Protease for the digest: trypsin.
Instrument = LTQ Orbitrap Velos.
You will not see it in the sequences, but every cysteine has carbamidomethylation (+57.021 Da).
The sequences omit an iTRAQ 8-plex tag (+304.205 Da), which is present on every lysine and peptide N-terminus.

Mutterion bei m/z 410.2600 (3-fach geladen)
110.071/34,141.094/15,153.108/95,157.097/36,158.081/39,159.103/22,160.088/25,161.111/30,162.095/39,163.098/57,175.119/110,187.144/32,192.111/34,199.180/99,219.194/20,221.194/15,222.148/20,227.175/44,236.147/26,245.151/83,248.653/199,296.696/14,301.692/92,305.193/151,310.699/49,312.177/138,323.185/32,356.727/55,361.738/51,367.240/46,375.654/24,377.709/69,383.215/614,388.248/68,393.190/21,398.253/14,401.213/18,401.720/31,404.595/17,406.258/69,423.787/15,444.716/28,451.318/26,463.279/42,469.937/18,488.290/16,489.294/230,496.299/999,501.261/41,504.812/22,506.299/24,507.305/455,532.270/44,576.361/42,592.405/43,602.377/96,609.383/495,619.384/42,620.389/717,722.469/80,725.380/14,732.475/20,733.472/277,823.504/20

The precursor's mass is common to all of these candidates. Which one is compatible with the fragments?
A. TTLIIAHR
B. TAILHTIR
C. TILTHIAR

A, i.e. TTLIIAHR. b and y ions with a match: 15 for A, 3 for B and 6 for C.

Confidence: 0.99
Labelled peaks:
110.07 immonium H
175.12 y1
192.11 y3++
199.18 LI-CO internal
227.18 LI internal
248.65 y4++
305.19 y5++
312.18 y2
361.74 y6++
383.22 y3
406.26 b1
489.29 b2-H2O
496.30 y4
507.31 b2
592.41 a3
602.38 b3-H2O
609.38 y5
620.39 b3
722.47 y6
733.47 b4
823.50 y7